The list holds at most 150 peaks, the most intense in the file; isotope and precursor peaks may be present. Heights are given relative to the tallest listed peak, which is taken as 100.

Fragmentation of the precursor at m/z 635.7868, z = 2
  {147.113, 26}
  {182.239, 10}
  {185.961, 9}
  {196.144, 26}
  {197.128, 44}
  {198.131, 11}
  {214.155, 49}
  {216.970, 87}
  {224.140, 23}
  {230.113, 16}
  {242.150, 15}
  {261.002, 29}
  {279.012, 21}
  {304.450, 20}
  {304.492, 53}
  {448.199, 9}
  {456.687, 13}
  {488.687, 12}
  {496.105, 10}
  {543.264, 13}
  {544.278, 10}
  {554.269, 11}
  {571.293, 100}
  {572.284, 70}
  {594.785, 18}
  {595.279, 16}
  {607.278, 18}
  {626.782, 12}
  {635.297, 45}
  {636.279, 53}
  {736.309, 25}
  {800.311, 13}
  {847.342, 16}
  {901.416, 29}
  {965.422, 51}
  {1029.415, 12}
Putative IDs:
* QLTQEM[Oxidation]M[Oxidation]TEK (prob. 40%)
Matched peaks:
  147.113 y1
  800.311 y6
  1029.415 y8
  242.150 b2
  607.278 y5-CH4SO
  965.422 y8-CH4SO
  224.140 b2-H2O
  214.155 a2
  626.782 prec-H2O^2

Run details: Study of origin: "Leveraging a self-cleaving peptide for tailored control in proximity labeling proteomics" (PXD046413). Species: Homo sapiens. Recorded for this sample: material: cells; extract: streptavidin pull-down of biotinylated proteins. The proteins had been digested by trypsin. Mass spectrometer used: Q Exactive HF. Note that fragments of known charge are reported as if singly charged.